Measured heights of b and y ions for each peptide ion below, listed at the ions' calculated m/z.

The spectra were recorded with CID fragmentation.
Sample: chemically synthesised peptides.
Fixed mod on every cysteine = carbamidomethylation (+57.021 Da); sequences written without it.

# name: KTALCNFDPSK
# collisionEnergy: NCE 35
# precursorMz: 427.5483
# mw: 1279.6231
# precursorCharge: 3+
Ion m/z;I(rel);assignment
331.198;100;y3+
446.225;85;y4+
418.210;73;b7++
414.271;53;b4+
475.724;49;b8++
287.655;48;b5++
707.336;45;y6+
593.293;38;y5+
354.172;20;y6++
574.302;16;b5+
344.676;15;b6++
688.345;13;b6+
297.150;12;y5++
301.187;10;b3+
166.102;7;y3++
434.187;6;y7++
567.766;5;b10++
230.150;5;b2+
147.113;4;y1+
234.145;4;y2+
576.771;3;y10++
526.247;3;y9++
490.729;3;y8++
223.616;2;y4++
524.250;2;b9++
207.639;2;b4++
835.413;1;b7+
950.440;1;b8+
867.367;1;y7+
151.097;1;b3++
//

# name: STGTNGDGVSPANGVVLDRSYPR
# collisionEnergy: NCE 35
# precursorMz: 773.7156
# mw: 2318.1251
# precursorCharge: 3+
Ion m/z;I(rel);assignment
765.905;100;y14++
843.950;57;y16++
929.974;39;y18++
722.389;31;y13++
986.995;30;y19++
901.463;18;y17++
815.439;13;y15++
1066.030;10;y21++
581.322;10;y10++
633.247;6;b7+
638.344;4;y11++
678.368;3;y5+
339.688;3;y5++
461.199;3;b5+
1037.519;3;y20++
789.337;3;b9+
347.156;2;b4+
503.277;2;y8++
876.369;2;b10+
690.269;2;b8+
453.743;1;y7++
1005.548;1;y8+
793.395;1;y6+
522.267;1;y4+
518.221;1;b6+
973.422;1;b11+
397.201;1;y6++
899.440;1;b19++
1161.637;1;y10+
1073.014;1;b22++
435.235;1;y3+
246.108;1;b3+
1314.592;1;b15+
1104.616;1;y9+
1158.502;1;b13+
272.172;1;y2+
1641.771;1;b18+
906.479;1;y7+
1116.554;1;y22++
1413.661;1;b16+
//

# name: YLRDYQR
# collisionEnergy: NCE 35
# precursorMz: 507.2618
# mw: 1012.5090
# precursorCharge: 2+
Ion m/z;I(rel);assignment
466.241;100;y3+
548.283;92;b4+
839.405;40;b6+
581.268;25;y4+
175.119;19;y1+
433.256;11;b3+
711.346;10;b5+
369.188;5;y5++
277.155;5;b2+
425.730;5;y6++
303.178;3;y2+
420.206;1;b6++
356.177;1;b5++
737.369;1;y5+
274.645;1;b4++
850.453;1;y6+
291.138;1;y4++
//

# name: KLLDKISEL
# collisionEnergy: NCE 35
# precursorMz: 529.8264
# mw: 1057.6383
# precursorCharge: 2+
Ion m/z;I(rel);assignment
817.467;100;y7+
930.551;79;y8+
464.279;40;b8++
470.297;36;b4+
704.383;32;y6+
711.476;28;b6+
589.356;27;y5+
798.508;15;b7+
598.392;15;b5+
355.270;14;b3+
242.186;14;b2+
927.551;12;b8+
348.177;8;y3+
461.261;6;y4+
261.145;4;y2+
465.779;2;y8++
356.242;1;b6++
409.237;1;y7++
295.181;1;y5++
352.695;1;y6++
//

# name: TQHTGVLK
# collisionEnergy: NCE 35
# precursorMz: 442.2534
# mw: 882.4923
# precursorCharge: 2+
Ion m/z;I(rel);assignment
654.393;100;y6+
416.287;55;y4+
230.114;27;b2+
327.700;26;y6++
517.334;20;y5+
737.394;12;b7+
367.172;10;b3+
624.310;6;b6+
260.197;5;y2+
147.113;4;y1+
391.730;4;y7++
468.220;2;b4+
369.201;1;b7++
359.265;1;y3+
782.452;1;y7+
263.124;1;b5++
525.242;1;b5+
208.647;1;y4++
259.171;1;y5++
//

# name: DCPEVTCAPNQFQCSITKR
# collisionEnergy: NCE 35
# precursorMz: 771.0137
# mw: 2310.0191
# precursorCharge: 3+
Ion m/z;I(rel);assignment
1018.488;100;y17++
855.906;32;y14++
805.382;8;y13++
276.065;8;b2+
725.367;8;y12++
905.440;8;y15++
689.848;6;y11++
601.229;5;b5+
702.276;2;b6+
933.344;2;b8+
502.160;2;b4+
641.322;2;y10++
1039.535;2;y8+
259.176;1;y4++
1068.961;1;b18++
862.307;1;b7+
584.301;1;y9++
520.271;1;y8++
1144.440;1;b10+
373.118;1;b3+
764.408;1;y6+
604.378;1;y5+
1281.637;1;y10+
1030.397;1;b9+
892.467;1;y7+
517.346;1;y4+
1167.594;1;y9+
303.214;1;y2+
446.737;1;y7++
1378.690;1;y11+
1272.498;1;b11+
//

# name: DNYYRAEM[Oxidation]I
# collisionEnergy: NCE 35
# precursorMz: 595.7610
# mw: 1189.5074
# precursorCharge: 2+
Ion m/z;I(rel);assignment
530.214;100;b8++
912.385;37;b7+
798.381;37;y6+
961.445;21;y7+
279.137;19;y2+
635.318;18;y5+
230.077;15;b2+
393.140;15;b3+
1059.420;14;b8+
712.305;12;b5+
783.342;10;b6+
556.204;9;b4+
479.217;7;y4+
481.226;6;y7++
408.180;4;y3+
538.247;3;y8++
456.696;1;b7++
399.694;1;y6++
318.163;1;y5++
1075.488;1;y8+
//

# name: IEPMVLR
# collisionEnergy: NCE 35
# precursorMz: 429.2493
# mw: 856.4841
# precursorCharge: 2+
Ion m/z;I(rel);assignment
615.365;100;y5+
308.186;67;y5++
243.134;53;b2+
372.707;1;y6++
288.203;1;y2+
387.271;1;y3+
744.407;1;y6+
518.312;1;y4+
683.380;1;b6+
570.296;1;b5+
175.119;1;y1+
340.187;1;b3+
471.227;1;b4+
//